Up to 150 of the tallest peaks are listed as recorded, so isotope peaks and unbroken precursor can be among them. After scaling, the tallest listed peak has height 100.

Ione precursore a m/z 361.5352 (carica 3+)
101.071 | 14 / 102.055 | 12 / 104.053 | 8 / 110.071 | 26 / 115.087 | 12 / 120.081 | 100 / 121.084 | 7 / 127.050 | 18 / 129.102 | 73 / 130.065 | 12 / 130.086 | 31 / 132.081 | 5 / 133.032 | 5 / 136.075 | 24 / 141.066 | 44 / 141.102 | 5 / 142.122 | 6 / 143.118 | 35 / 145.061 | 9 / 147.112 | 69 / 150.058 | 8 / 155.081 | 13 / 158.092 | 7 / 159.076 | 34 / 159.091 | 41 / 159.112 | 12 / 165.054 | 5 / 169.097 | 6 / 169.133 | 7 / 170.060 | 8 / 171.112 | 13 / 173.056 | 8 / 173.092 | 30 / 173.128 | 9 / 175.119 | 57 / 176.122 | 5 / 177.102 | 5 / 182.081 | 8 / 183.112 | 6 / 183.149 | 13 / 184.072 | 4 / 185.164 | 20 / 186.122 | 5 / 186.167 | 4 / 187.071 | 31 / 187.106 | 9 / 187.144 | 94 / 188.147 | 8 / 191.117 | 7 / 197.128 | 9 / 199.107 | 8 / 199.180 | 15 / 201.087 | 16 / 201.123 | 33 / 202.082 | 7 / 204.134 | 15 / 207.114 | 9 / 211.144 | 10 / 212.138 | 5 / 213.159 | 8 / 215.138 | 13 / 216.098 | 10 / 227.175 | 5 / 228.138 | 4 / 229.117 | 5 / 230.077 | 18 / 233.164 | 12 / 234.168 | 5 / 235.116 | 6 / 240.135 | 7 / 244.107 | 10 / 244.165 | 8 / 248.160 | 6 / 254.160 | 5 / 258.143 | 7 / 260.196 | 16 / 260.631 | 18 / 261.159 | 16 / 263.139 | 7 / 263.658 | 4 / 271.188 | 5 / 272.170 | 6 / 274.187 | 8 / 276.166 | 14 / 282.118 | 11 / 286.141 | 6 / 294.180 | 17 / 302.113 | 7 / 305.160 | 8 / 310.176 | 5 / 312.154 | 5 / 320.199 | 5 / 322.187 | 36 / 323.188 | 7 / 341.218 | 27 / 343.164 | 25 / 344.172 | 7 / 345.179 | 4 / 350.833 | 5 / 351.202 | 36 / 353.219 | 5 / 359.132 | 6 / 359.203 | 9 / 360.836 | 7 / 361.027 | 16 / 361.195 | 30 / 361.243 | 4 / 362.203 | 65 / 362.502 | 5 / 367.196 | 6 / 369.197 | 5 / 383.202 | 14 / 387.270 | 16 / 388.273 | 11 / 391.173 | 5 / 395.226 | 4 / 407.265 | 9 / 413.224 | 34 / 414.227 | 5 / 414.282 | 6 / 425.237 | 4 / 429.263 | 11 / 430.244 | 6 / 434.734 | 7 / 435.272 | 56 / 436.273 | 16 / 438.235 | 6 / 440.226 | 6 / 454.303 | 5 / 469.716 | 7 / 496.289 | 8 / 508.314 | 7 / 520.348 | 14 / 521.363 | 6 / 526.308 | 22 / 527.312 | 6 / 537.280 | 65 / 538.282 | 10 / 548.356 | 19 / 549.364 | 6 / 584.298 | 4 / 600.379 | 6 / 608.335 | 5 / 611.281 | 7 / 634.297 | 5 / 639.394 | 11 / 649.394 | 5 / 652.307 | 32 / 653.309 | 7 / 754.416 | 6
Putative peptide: TINDLIHTR [near certain, 99%]
Modifications: none
Calculated monoisotopic mass: 1081.5880 Da
Error: -3.9 ppm
Cleavages seen: 7 of 8
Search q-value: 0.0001
Residues the ladder does not order: T1-I2
Annotation: 187.144 is a2 | 175.119 is y1 | 413.224 is y3 | 110.071 is imm H | 526.308 is y4 | 276.166 is y2 | 215.138 is b2 | 639.394 is y5 | 197.128 is b2-H2O | 207.114 is y3(2+) | 188.147 is a2+i | 158.092 is y1-NH3 | 434.734 is y7(2+) | 527.312 is y4+i | 754.416 is y6 | 369.197 is y6-NH3(2+) | 414.227 is y3+i | 312.154 is b3-NH3 | 320.199 is y5(2+) | 176.122 is y1+i | 263.658 is y4(2+)

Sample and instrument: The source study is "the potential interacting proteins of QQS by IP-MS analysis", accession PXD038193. Sample source (organism): Arabidopsis thaliana. Conditions of this sample: material: anthers; time: flower stage 12-15; genotype: wild type; extract: anti-FLAG immunoprecipitation. Proteins were subjected to digestion with trypsin. MS/MS on LTQ, fragmentation by HCD.